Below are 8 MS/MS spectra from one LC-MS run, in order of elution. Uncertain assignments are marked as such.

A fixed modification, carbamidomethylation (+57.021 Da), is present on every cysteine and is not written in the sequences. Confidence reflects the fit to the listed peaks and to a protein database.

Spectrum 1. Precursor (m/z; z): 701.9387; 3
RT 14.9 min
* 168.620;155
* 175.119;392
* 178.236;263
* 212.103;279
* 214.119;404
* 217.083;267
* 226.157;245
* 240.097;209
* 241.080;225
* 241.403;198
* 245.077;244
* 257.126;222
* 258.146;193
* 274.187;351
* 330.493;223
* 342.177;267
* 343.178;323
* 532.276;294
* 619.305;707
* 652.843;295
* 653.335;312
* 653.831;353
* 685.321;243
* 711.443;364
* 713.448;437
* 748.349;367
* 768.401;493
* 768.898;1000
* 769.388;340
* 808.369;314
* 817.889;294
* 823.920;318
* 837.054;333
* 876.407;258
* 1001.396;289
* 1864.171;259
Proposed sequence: RADSES[Phospho]EEDEQESEEVR
Estimated probability: 50%
Alternative assignments: RADS[Phospho]ESEEDEQESEEVR [45%]
Assignments, taking the likeliest candidate: y1 at 175.119, y2 at 274.187, y4 at 532.276, y5 at 619.305, y6 at 748.349, y7 at 876.407

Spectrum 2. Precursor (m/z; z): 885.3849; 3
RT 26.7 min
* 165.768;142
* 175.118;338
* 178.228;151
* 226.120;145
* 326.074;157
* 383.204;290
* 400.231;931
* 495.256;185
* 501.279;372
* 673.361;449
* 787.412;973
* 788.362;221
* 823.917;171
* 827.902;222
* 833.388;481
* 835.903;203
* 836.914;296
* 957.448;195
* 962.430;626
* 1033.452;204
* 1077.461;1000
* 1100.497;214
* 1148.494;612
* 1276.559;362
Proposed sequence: SGT[Phospho]PPRPGSVTNM[Oxidation]QADECTATPQR
Estimated probability: 65%
Alternative assignments: S[Phospho]GTPPRPGSVTNM[Oxidation]QADECTATPQR [20%]
Assignments, taking the likeliest candidate: y1 at 175.118, internal PQ at 226.120, b3 at 326.074, y3-NH3 at 383.204, y3 at 400.231, y4 at 501.279, y6 at 673.361, y7 at 833.388, y8 at 962.430, y9 at 1077.461, y10 at 1148.494, y11 at 1276.559

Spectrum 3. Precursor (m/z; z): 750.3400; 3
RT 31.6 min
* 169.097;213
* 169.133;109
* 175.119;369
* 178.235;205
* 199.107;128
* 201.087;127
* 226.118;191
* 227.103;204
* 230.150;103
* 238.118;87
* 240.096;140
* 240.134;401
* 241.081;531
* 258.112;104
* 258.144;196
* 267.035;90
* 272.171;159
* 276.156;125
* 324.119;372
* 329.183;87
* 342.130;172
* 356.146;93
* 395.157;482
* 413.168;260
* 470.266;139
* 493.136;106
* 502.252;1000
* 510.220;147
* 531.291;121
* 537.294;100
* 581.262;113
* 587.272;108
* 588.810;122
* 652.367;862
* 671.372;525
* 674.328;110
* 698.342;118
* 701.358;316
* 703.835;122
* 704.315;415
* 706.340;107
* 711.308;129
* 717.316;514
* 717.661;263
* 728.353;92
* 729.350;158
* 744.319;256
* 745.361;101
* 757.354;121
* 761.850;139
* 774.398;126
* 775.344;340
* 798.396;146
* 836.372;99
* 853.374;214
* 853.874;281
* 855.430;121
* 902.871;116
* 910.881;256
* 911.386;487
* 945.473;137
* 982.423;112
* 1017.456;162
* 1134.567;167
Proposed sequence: [Acetyl]-SELNTKT[Phospho]PPAANQASDPEEK
Estimated probability: 85%
Alternative assignments: none in contention
Elemental formula: C90H146N25O40P | Error: +3.8 ppm | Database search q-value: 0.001 | Residues the ladder does not order: S1-T5, K6-A10, N12-Q13, S15-D16, P17-E18, E19-K20
Assignments: internal PAA at 240.134, b2-H2O at 241.081, y2-H2O at 258.144, y2 at 276.156, internal DPE-H2O at 324.119, internal LNT at 329.183, internal DPE at 342.130, internal PEE at 356.146, y4 at 502.252, b10++ at 581.262, b5 at 587.272, b6-NH3 at 698.342, y6 at 704.315, precursor-H2O+++ at 744.319, y7 at 775.344, b7-H3PO4 at 798.396, y9 at 1017.456, b11-H3PO4 at 1134.567

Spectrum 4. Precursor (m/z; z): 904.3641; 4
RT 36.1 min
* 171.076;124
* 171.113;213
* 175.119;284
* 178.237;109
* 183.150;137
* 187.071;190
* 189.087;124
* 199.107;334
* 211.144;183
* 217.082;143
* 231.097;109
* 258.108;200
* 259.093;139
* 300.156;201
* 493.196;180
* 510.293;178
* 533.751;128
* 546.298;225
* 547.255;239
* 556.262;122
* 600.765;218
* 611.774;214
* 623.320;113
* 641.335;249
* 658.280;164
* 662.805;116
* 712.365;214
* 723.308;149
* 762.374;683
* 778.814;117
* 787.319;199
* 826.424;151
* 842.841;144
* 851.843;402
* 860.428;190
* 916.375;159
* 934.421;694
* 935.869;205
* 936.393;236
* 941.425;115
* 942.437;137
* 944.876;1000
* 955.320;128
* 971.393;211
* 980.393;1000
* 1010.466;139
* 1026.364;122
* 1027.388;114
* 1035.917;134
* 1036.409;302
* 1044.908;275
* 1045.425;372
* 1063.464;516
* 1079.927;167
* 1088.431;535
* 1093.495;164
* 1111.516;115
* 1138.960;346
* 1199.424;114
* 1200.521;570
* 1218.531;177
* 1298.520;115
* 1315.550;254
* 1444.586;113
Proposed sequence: TPTPLMANDS[Phospho]TETSEAGEEEEDHEGDSENKER
Estimated probability: 80%
Alternative assignments: TPTPLMANDST[Phospho]ETSEAGEEEEDHEGDSENKER [20%]
Assignments, taking the likeliest candidate: internal TS-H2O at 171.076, a2 at 171.113, y1 at 175.119, internal PL-CO at 183.150, internal GE at 187.071, internal TS at 189.087, b2 at 199.107, internal PL at 211.144, internal SE at 217.082, internal TE at 231.097, internal EAG at 258.108, internal EE at 259.093, b3 at 300.156, b5 at 510.293, y4 at 546.298, y10++ at 600.765, b6-H2O at 623.320, b6 at 641.335, y11++ at 658.280, b7 at 712.365, y6 at 762.374, y13-NH3++ at 778.814, y13++ at 787.319, y14-H2O++ at 842.841, y14++ at 851.843, y15++ at 916.375, y8 at 934.421, y16-H2O++ at 935.869, y16++ at 944.876, y17-H2O++ at 971.393, y17++ at 980.393, b10-H3PO4 at 1010.466, y18-H2O++ at 1035.917, y18-NH3++ at 1036.409, y18++ at 1044.908, y9 at 1063.464, y19-NH3++ at 1079.927, y19++ at 1088.431, b11-H3PO4 at 1111.516, y20++ at 1138.960, y10 at 1200.521, y11-NH3 at 1298.520, y11 at 1315.550, y12 at 1444.586

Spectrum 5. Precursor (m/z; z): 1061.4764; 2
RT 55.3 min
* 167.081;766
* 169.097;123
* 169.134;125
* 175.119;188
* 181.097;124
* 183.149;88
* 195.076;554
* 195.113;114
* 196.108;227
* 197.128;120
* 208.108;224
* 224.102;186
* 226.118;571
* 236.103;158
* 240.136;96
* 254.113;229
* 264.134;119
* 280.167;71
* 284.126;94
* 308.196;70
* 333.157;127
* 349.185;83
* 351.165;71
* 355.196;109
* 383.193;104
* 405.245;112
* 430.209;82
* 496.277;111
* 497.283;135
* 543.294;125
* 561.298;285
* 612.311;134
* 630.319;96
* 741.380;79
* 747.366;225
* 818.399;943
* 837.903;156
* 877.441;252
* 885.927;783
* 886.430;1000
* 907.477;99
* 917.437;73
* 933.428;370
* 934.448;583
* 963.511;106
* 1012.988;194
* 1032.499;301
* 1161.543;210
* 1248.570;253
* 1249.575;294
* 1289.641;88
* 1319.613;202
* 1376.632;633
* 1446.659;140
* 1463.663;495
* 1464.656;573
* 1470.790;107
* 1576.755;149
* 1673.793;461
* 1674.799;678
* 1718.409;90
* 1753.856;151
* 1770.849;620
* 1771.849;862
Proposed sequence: SS[Phospho]PPPLSGASEVDAGELGSER
Estimated probability: 70%
Alternative assignments: S[Phospho]SPPPLSGASEVDAGELGSER [30%]
Assignments, taking the likeliest candidate: y1 at 175.119, internal PP at 195.113, b3-H3PO4 at 254.113, internal PPL at 308.196, b4-H3PO4 at 351.165, internal PLSG at 355.196, y4-H2O at 430.209, y5-H2O at 543.294, y5 at 561.298, y7 at 747.366, y8 at 818.399, y18++ at 885.927, y18++ isotope at 886.430, y9 at 933.428, y19++ at 934.448, y10 at 1032.499, y11 at 1161.543, y12 at 1248.570, y12 isotope at 1249.575, y13 at 1319.613, y14 at 1376.632, y15 at 1463.663, y15 isotope at 1464.656, y16 at 1576.755, y17 at 1673.793, y17 isotope at 1674.799, y18 at 1770.849, y18 isotope at 1771.849

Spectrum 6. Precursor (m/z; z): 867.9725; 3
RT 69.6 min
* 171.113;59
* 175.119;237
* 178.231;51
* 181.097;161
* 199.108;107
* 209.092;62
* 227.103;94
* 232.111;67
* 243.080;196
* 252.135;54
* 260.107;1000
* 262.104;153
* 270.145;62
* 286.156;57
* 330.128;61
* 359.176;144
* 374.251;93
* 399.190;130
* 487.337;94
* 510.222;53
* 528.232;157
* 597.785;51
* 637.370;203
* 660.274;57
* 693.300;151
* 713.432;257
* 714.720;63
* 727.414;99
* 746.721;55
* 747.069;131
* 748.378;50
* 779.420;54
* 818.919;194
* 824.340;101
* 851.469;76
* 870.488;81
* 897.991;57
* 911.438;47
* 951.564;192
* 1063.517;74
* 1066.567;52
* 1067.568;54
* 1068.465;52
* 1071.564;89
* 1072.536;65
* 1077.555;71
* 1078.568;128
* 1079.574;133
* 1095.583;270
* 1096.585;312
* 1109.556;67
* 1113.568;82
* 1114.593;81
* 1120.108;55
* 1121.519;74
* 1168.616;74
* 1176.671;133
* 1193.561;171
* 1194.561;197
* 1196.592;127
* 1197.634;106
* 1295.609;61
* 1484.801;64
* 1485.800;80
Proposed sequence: GVDFES[Phospho]DEDDDDDPFMSSSCPR
Estimated probability: 60%
Alternative assignments: none in contention
Assignments: y1 at 175.119, y6 at 693.300, y7 at 824.340, y9 at 1068.465

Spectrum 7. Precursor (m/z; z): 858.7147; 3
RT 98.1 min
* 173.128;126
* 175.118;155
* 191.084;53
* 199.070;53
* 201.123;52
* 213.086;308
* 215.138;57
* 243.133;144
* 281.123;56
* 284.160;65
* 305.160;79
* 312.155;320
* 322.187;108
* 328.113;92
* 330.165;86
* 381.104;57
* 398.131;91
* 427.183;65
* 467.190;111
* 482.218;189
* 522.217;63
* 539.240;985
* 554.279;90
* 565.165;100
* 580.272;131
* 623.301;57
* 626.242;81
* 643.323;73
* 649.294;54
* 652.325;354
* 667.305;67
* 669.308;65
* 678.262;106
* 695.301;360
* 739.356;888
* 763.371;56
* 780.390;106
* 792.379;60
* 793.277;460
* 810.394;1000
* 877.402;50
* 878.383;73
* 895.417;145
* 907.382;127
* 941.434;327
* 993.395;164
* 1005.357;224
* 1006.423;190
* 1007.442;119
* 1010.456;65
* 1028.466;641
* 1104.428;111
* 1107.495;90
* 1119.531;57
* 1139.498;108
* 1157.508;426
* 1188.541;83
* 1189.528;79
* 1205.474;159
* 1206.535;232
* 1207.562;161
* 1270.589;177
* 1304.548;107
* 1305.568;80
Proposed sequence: SLPS[Phospho]NGELDPDVLESMASLGCFR
Estimated probability: 85%
Alternative assignments: S[Phospho]LPSNGELDPDVLESMASLGCFR [15%]
Elemental formula: C105H169N28O41PS2 | Error: +1.7 ppm | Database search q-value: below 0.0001 | Residues the ladder does not order: S1-L2, P3-D9, P10-D11
Assignments, taking the likeliest candidate: a2 at 173.128, y1 at 175.118, b2 at 201.123, internal DP at 213.086, internal EL-CO at 215.138, internal EL at 243.133, y2-NH3 at 305.160, internal PDV at 312.155, y2 at 322.187, internal DPD at 328.113, internal LES at 330.165, internal DPDV at 427.183, y3 at 482.218, y4-NH3 at 522.217, y4 at 539.240, internal PDVLE at 554.279, internal PS[Phospho]NGE at 565.165, y5 at 652.325, b7-H3PO4 at 667.305, y6 at 739.356, b8-H3PO4 at 780.390, y7-H2O at 792.379, y7 at 810.394, b9-H3PO4 at 895.417, y8 at 941.434, b9 at 993.395, y9-H2O at 1010.456, y9 at 1028.466, b11-H3PO4 at 1107.495, y10-H2O at 1139.498, y10 at 1157.508, b11 at 1205.474, y11 at 1270.589, b12 at 1304.548

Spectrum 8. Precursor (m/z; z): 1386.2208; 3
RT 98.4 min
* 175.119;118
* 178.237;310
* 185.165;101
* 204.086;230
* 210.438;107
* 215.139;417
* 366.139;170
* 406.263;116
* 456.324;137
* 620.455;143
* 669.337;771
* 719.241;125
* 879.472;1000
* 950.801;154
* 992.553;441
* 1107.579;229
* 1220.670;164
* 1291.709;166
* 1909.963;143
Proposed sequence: EADLS[Phospho]DQYEAACESACS[Phospho]EAESTTAEALDLPLPSYFR
Estimated probability: 10%
Alternative assignments: EADLS[Phospho]DQYEAACES[Phospho]ACSEAESTTAEALDLPLPSYFR [10%]; EADLSDQYEAACES[Phospho]ACS[Phospho]EAESTTAEALDLPLPSYFR [5%]
Assignments, taking the likeliest candidate: y1 at 175.119, y5 at 669.337, y7 at 879.472, y8 at 992.553, y9 at 1107.579, y10 at 1220.670, y11 at 1291.709, y17 at 1909.963

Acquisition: Source species: Mus musculus. Mice were injected in the cortex or striatum with mouse alpha-synuclein preformed fibrils (PFFs) or monomeric alpha-synuclein as control to model early synucleinopathy. Phosphoproteomics of sensorimotor cortex homogenates 3 months post-injection compares PFF- versus monomer-injected animals for each injection site. Experimental condition: strain: C57; material: sensorimotor cortex homogenate; treatment: alpha-synuclein preformed fibrils; time: 3 months post-injection; extract: phosphopeptide enrichment (PolyMAC). Enzyme: trypsin. Which instrument and fragmentation? Orbitrap Fusion Lumos and HCD.